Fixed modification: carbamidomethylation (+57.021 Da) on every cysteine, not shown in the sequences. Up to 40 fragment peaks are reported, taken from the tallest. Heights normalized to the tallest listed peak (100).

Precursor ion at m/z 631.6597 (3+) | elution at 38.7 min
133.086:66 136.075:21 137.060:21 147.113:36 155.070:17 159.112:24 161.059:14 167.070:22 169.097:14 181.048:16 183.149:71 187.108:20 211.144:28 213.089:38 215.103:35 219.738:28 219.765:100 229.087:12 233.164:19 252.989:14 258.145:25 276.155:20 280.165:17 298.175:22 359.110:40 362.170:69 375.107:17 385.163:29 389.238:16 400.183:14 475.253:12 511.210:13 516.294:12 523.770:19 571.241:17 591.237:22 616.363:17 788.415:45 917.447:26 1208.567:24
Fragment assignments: y1 147.113, a2 187.108, b2 215.103, y2-H2O 258.145, y2 276.155, int(PIS-H2O) 280.165, int(PIS) 298.175, b3 362.170, y3 389.238, int(GDNL) 400.183, b4 475.253, y5 616.363, y7 788.415, y8 917.447, y11 1208.567
Best hit: VDFIPISGFEGDNLIEK
Certainty: high
Not ruled out: n/a
Modifications: none
Theoretical neutral mass: 1891.9567 Da
Bond coverage: 10 of 16
Protein's organism: Plasmodium falciparum
Neutral mass: 1891.957 Da
Residues the ladder does not order: V1-D2, P5-I6, S7-F9, G11-D12, N13-L14

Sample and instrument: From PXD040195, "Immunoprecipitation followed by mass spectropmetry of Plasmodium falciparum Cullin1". Taxonomy: Plasmodium falciparum 3D7. Sample conditions: material: parasite lysate (asexual erythrocytic stages); genotype: GFP-expressing control; treatment: GFP-Trap immunoprecipitation; time: asynchronous culture; medium: RPMI 1640-albumax with human erythrocytes; extract: GFP-Trap eluate, in-gel tryptic digest. Proteins were proteolysed with trypsin. These are HCD spectra acquired on Q Exactive HF.